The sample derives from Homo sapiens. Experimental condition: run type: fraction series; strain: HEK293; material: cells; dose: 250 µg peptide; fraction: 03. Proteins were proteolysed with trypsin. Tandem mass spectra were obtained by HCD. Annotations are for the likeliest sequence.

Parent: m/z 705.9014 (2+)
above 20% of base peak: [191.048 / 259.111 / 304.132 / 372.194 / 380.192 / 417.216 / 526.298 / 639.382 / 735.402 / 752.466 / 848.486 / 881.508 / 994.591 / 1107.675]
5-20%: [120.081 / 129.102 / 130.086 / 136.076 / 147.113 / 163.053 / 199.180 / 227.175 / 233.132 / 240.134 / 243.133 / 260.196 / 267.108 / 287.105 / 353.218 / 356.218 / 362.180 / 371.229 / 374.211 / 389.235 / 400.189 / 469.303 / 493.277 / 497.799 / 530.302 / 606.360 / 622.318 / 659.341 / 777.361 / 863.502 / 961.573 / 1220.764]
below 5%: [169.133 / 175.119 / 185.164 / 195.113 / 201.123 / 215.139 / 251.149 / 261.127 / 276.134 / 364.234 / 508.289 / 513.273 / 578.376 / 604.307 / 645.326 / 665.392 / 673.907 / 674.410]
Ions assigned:
mz,ion
147.113,y1+ +K
260.196,y2+ +I
389.235,y3+ +E
526.298,y4+ +H
639.382,y5+ +L
752.466,y6+ +I
881.508,y7+ +E
994.591,y8+ +L
497.799,y8++
1107.675,y9+ +L
1220.764,y10+ +L
191.048,b1+ +(+43.01)-M(+15.99)
304.132,b2+ +L
417.216,b3+ +L
530.302,b4+ +L
659.341,b5+ +E
129.102,y1-H2O+
130.086,y1-NH3+
371.229,y3-H2O+
508.289,y4-H2O+
863.502,y7-H2O+
240.134,b2-CH4SO+
353.218,b3-CH4SO+
163.053,a1+
276.134,a2+
673.907,parent-CH4SO++
199.180,internal-LL-CO
215.139,internal-LE-CO
227.175,internal-LL
243.133,internal-LE
251.149,internal-LH
267.108,internal-HE
356.218,internal-LLE
362.180,internal-LHE-H2O
364.234,internal-ILH
380.192,internal-LHE
469.303,internal-LLLE
493.277,internal-EILH
674.410,parent-CH4SO++ isotope
Likeliest peptide: (+43.01)-M(+15.99)LLLEILHEIK (secure)
Modified residues: carbamylation on the N-terminus and oxidation on M1 | Elemental formula: C64H111N15O18S | Monoisotopic mass: 1409.7952 Da | Precursor mass error: -4.9 ppm | Cleavages seen: 10 of 10 | Source protein: ERO1-like protein alpha (ERO1A, Q96HE7) | Precursor neutral mass: 1409.788 Da | Order taken from the database: none